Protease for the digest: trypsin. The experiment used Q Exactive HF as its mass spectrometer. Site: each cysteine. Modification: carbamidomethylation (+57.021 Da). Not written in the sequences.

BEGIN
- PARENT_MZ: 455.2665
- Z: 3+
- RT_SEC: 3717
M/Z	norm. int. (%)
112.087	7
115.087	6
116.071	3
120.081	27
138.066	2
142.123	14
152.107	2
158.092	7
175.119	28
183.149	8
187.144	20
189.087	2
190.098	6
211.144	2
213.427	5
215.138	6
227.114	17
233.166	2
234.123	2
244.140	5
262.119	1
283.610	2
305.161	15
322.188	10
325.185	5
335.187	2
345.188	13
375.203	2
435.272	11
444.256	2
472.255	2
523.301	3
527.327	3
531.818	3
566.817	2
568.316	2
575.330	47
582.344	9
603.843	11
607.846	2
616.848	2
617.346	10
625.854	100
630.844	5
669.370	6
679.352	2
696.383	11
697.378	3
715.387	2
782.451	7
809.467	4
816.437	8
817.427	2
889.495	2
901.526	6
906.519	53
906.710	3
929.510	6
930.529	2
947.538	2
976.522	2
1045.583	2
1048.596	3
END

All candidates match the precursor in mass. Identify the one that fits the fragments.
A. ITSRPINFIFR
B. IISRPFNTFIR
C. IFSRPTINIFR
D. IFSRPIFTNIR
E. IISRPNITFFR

A

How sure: 0.99
Interpreted peaks:
112.09: imm. R-NH3
120.08: imm. F
158.09: y1-NH3
175.12: y1
183.15: internal-PI-CO
187.14: a2
189.09: internal-TS
211.14: internal-PI
215.14: b2
234.12: internal-NF-CO
244.14: internal-SR
262.12: internal-NF
305.16: y2-NH3
322.19: y2
325.19: internal-PIN
345.19: internal-TSR
375.20: internal-INF
435.27: y3
472.26: internal-PINF
523.30: y8-NH3^2+
531.82: y8^2+
566.82: y9-NH3^2+
575.33: y9^2+
582.34: y4
616.85: y10-H2O^2+
617.35: y10-NH3^2+
625.85: y10^2+
679.35: y5-NH3
696.38: y5
782.45: b7
809.47: y6
889.50: y7-NH3
906.52: y7